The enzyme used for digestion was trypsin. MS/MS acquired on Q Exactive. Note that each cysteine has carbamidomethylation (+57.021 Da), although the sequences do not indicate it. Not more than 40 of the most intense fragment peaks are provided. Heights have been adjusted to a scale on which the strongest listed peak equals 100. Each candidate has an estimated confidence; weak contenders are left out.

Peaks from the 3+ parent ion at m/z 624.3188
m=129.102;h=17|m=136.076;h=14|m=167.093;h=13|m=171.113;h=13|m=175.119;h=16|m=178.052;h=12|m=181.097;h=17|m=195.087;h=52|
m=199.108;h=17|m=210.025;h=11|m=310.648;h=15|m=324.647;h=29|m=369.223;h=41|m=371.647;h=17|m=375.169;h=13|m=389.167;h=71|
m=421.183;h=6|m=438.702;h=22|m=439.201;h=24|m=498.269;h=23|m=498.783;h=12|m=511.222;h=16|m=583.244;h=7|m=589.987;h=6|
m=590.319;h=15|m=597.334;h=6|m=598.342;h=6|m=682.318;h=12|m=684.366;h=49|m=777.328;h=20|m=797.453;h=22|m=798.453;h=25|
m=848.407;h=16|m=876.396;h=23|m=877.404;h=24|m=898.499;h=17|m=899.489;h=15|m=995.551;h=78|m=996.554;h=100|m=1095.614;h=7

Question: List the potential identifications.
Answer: GHGATSHEVPTISVEPPR
ID confidence: very strong
Runners-up: none in contention

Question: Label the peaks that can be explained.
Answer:
m/z 167.093: a2
m/z 171.113: internal-PT-CO
m/z 175.119: y1
m/z 181.097: internal-PT-H2O
m/z 195.087: b2
m/z 199.108: internal-PT
m/z 324.647: b7 2+
m/z 369.223: y3
m/z 389.167: b8 2+
m/z 438.702: b9 2+
m/z 439.201: b9 2+ iso1
m/z 498.269: y4
m/z 511.222: b6
m/z 597.334: y5
m/z 684.366: y6
m/z 777.328: b8
m/z 797.453: y7
m/z 876.396: b9
m/z 877.404: b9 iso1
m/z 898.499: y8
m/z 995.551: y9

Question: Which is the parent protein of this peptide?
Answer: uroporphyrinogen-III C-methyltransferase (RAM_02475, A0A9R0NQX2), residues 259 to 276.

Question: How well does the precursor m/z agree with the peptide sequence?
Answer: With a calculated m/z of 624.3184, the error comes to +0.7 ppm.